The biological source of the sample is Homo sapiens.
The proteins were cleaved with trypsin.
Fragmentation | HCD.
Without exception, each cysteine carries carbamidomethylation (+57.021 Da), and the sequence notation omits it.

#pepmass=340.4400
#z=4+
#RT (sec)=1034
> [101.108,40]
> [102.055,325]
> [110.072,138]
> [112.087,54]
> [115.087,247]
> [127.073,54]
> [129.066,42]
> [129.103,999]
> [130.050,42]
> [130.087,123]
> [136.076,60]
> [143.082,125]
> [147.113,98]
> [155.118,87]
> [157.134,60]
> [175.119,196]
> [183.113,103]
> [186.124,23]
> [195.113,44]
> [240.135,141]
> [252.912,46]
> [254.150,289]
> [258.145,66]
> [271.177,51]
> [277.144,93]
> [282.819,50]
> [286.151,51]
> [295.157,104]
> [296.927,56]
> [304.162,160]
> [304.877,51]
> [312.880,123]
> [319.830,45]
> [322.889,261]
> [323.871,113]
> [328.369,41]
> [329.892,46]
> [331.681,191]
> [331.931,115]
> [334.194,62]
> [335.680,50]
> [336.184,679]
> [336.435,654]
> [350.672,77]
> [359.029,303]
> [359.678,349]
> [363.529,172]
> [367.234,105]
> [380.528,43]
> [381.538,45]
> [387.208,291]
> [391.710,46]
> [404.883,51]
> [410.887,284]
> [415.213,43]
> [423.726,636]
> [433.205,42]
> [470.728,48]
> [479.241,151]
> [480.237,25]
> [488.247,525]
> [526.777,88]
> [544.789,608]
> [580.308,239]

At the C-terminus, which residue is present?
Arginine (R)

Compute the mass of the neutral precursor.
Using (m/z − 1.00728) × 4, the mass is 1357.731 Da.

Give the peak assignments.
{"y1 +R": 175.12, "y2 +E": 304.16, "y3 +E": 433.21, "y4(2+) +R": 295.16, "y5(2+) +E": 359.68, "y6(2+) +K": 423.73, "y6(3+)": 282.82, "y7(2+) +E": 488.25, "y8(2+) +L": 544.79, "y8(3+)": 363.53, "y9(2+) +A": 580.31, "y9(3+)": 387.21, "y10(3+) +A": 410.89, "b3 +KAA": 271.18, "y2-H2O": 286.15, "y5-H2O(2+)": 350.67, "y6-NH3(2+)": 415.21, "y7-H2O(2+)": 479.24, "b2-NH3": 183.11, "b3-NH3": 254.15, "b4-NH3": 367.23, "a1": 101.11, "precursor-NH3(4+)": 336.18, "int(AA-CO)": 115.09, "int(AA)": 143.08, "int(EK-H2O)": 240.14, "int(EK)": 258.15, "immonium E": 102.06, "immonium R-NH3": 112.09, "precursor-NH3(4+) 13C": 336.44}

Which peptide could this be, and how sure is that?
1) KAALEKEREER 99%

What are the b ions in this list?
b3.